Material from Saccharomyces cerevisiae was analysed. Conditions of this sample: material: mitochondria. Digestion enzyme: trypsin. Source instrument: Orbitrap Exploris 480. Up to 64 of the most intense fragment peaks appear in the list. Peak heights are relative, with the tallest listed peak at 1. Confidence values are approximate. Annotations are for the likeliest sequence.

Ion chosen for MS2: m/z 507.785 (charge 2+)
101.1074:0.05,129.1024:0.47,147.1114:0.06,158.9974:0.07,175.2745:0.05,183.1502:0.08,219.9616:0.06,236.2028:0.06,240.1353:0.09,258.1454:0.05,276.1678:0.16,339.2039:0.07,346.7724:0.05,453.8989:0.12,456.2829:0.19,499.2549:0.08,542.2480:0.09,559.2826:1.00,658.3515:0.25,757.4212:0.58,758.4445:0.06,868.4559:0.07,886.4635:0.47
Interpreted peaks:
mz,ion
276.1678,y2 +TR
559.2826,y5 +PGE
658.3515,y6 +V
757.4212,y7 +V
886.4635,y8 +E
258.1454,b2 +KE
456.2829,b4 +VV
868.4559,y8-H2O
240.1353,b2-H2O
339.2039,b3-H2O
101.1074,a1
Suggested sequence: KEVVPGETR
Posterior probability: 0.99
Modified residues: none | Calculated monoisotopic mass: 1013.5506 Da | Explained intensity: 71% | Bonds covered: 5 of 8 | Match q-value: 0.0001 | From protein: MICOS complex subunit MIC12 (MIC12, P38341) | Protein's organism: Saccharomyces cerevisiae | Precursor neutral mass: 1013.555 Da